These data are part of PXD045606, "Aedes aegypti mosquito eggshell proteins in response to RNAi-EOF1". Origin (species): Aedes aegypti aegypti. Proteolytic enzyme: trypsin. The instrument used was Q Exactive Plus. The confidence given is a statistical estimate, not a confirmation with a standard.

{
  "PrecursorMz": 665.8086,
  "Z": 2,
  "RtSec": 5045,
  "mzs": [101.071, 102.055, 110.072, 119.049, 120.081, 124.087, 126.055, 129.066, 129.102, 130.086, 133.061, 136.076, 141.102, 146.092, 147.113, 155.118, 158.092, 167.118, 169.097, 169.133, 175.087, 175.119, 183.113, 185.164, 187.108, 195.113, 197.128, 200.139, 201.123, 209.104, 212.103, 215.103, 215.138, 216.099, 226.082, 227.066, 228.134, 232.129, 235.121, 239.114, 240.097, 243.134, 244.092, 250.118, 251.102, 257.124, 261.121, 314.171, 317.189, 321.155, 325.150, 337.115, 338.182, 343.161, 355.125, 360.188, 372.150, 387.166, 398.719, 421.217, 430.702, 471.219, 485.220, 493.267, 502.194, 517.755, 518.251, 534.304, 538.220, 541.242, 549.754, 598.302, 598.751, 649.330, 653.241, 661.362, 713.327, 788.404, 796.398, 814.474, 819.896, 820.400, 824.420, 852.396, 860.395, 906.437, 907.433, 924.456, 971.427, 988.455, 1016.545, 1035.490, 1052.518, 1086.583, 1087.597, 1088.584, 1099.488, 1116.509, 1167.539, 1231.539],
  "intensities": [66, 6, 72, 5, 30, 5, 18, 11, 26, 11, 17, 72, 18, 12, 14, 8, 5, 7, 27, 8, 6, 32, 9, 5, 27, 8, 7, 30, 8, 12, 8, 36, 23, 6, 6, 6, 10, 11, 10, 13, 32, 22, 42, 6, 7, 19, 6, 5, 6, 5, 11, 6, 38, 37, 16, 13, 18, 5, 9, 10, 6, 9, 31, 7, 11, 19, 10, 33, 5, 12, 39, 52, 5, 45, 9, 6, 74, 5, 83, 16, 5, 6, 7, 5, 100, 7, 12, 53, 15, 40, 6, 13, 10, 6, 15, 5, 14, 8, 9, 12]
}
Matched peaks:
| m/z | ion |
|---|---|
| 175.119 | y1+ |
| 338.182 | y2+ |
| 485.220 | y3+ |
| 598.302 | y4+ |
| 713.327 | y5+ |
| 860.395 | y6+ |
| 430.702 | y6++ |
| 988.455 | y7+ |
| 1116.509 | y8+ |
| 1231.539 | y9+ |
| 215.103 | b2+ |
| 343.161 | b3+ |
| 471.219 | b4+ |
| 158.092 | y1-NH3+ |
| 321.155 | y2-NH3+ |
| 421.217 | y3-CH4SO+ |
| 534.304 | y4-CH4SO+ |
| 649.330 | y5-CH4SO+ |
| 796.398 | y6-CH4SO+ |
| 924.456 | y7-CH4SO+ |
| 971.427 | y7-NH3+ |
| 1052.518 | y8-CH4SO+ |
| 1099.488 | y8-NH3+ |
| 549.754 | y8-H2O++ |
| 1167.539 | y9-CH4SO+ |
| 325.150 | b3-H2O+ |
| 187.108 | a2+ |
| 372.150 | internal DQQ |
| 101.071 | Q immonium |
| 120.081 | F immonium |
| 136.076 | Y immonium |
Candidate: VDQQFDLM[+15.9949]YR - 99%
Molecular formula: C58H87N15O19S
Share of listed intensity explained: 55%
Precursor neutral mass: 1329.603 Da